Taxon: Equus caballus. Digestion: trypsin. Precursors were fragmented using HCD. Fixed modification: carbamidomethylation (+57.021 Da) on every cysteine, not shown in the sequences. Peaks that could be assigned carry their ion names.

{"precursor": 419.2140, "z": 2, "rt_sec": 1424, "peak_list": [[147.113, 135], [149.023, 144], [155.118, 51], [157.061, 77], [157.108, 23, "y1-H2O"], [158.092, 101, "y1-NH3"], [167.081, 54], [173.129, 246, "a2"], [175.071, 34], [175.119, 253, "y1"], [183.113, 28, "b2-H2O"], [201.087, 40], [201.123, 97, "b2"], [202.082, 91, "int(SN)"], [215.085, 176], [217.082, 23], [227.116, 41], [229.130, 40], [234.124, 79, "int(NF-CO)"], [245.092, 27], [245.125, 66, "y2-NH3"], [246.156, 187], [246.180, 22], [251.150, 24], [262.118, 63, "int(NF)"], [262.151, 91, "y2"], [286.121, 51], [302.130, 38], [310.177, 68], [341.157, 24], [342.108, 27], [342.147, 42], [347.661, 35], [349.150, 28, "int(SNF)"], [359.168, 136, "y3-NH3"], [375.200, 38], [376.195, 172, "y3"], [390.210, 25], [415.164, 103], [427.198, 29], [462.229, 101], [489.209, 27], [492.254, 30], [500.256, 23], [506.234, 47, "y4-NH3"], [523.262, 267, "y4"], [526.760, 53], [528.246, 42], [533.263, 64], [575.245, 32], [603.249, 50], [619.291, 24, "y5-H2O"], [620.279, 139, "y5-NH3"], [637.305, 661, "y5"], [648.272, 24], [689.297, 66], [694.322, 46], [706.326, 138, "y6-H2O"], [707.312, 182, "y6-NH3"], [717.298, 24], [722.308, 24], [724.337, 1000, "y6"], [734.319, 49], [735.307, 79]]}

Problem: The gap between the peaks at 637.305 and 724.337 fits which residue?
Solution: A difference of 87.032 is observed; it matches serine (S), residue mass 87.032.

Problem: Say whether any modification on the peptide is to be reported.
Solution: No modification to report.

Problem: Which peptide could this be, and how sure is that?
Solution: LSNFNSR (very high, 99%)

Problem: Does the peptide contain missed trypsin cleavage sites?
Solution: None.

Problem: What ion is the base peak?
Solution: m/z 724.337 corresponds to y6, i.e. the last 6 residues (SNFNSR), charge 1+.